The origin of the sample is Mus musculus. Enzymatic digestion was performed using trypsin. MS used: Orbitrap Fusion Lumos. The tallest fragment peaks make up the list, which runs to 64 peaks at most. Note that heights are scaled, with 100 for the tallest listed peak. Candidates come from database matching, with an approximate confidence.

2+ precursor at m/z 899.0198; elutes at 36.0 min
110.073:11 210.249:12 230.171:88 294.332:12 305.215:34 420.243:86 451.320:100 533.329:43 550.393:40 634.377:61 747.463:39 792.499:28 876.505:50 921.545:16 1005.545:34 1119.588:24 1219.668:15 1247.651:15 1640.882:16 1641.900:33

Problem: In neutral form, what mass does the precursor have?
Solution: Taking the proton mass 1.00728 off the m/z and then multiplying by 2 gives 1796.025 Da.

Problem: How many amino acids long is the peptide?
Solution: Residues: 10.

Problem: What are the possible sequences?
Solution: (+304.21)-DLTLEENQVK(+304.21) (prob. 99%)

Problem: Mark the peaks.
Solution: 451.320 [y1+]; 420.243 [b1+]; 634.377 [b3+]; 876.505 [b5+]; 533.329 [b2+]; 550.393 [y2+]; 747.463 [b4+]; 1005.545 [b6+]; 305.215 [cleaved tag]; 792.499 [y4+]; 1119.588 [b7+]; 921.545 [y5+]; 1247.651 [b8+]